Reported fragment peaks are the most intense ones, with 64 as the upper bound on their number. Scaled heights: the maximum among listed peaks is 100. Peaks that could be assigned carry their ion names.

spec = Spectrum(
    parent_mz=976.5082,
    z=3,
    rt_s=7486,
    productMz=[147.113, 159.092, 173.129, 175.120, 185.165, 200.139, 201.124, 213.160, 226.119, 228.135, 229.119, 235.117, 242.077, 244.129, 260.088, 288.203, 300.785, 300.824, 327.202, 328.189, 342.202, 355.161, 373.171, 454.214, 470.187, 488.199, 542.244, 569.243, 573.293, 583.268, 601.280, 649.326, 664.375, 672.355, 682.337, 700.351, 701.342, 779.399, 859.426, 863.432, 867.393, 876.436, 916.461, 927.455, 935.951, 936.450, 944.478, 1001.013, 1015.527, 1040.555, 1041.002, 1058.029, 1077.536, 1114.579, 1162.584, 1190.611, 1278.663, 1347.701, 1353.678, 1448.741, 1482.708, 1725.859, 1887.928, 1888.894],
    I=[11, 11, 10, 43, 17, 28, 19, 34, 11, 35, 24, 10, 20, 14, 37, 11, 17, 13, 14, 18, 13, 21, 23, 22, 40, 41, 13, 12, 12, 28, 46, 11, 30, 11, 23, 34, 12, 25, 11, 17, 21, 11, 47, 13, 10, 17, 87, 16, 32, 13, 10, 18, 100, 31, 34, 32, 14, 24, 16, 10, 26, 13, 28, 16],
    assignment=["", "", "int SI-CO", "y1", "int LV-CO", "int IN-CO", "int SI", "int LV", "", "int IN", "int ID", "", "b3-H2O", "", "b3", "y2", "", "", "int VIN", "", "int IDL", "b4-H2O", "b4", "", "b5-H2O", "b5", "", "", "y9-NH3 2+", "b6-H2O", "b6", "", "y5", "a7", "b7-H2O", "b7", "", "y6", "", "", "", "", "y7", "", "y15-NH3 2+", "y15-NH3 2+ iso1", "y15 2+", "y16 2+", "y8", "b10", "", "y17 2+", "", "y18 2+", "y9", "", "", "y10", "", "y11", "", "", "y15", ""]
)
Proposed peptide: DGSIDLVINLPNNNTK(cam)FVHDNYVIR, probability 0.75; else something unlisted, probability 0.25
Measured neutral mass: 2926.503 Da

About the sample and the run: Taxon: Rattus norvegicus. Experimental condition: strain: Sprague-Dawley; material: liver; treatment: disulfiram; dose: 100 mg/kg body weight; medium: standard diet; time: 12 weeks. The protease here was trypsin. Spectra from Q Exactive, fragmentation method HCD.